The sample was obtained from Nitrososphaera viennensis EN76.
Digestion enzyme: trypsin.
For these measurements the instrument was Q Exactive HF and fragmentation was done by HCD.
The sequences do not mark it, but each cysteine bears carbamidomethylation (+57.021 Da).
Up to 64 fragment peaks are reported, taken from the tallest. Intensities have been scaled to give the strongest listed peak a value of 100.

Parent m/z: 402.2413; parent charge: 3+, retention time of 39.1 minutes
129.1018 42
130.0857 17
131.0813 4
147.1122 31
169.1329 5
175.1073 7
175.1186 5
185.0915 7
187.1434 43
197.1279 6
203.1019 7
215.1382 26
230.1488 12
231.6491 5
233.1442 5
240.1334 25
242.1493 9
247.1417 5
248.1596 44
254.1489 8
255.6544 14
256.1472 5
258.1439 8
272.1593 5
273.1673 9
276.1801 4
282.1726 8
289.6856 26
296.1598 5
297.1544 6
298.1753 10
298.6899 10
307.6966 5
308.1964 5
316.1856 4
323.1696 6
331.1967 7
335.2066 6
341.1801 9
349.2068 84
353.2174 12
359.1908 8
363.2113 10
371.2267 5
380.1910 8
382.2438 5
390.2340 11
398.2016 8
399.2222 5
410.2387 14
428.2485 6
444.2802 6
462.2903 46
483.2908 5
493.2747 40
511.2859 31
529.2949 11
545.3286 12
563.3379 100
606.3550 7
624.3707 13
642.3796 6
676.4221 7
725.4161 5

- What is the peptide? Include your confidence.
  EKIGTITLTTK
Conf.: 0.99

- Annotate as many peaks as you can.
  147.1122 is y1 | 248.1596 is y2 | 349.2068 is y3 | 175.1073 is y3²⁺ | 462.2903 is y4 | 231.6491 is y4²⁺ | 563.3379 is y5 | 282.1726 is y5²⁺ | 676.4221 is y6 | 258.1439 is b2 | 371.2267 is b3 | 428.2485 is b4 | 529.2949 is b5 | 642.3796 is b6 | 129.1018 is y1-H2O | 130.0857 is y1-NH3 | 331.1967 is y3-H2O | 444.2802 is y4-H2O | 545.3286 is y5-H2O | 273.1673 is y5-H2O²⁺ | 240.1334 is b2-H2O | 353.2174 is b3-H2O | 410.2387 is b4-H2O | 511.2859 is b5-H2O | 256.1472 is b5-H2O²⁺ | 624.3707 is b6-H2O | 725.4161 is b7-H2O | 363.2113 is b7-H2O²⁺ | 230.1488 is a2 | 185.0915 is int(TT-H2O) | 187.1434 is int(TI-CO) | 197.1279 is int(TI-H2O) | 203.1019 is int(TT) | 215.1382 is int(TI) | 254.1489 is int(IGT-H2O) | 272.1593 is int(IGT) | 298.1753 is int(TIT-H2O) | 316.1856 is int(TIT)

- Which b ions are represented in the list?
  b2, b3, b4, b5 and b6.

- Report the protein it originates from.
  Uncharacterized protein (NVIE_016740, A0A060HS03), residues 746 to 756.

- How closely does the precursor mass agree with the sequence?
  The error is -4.5 ppm relative to the theoretical m/z of 402.2431.

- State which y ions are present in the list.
  y1, y2, y3, y4, y5 and y6.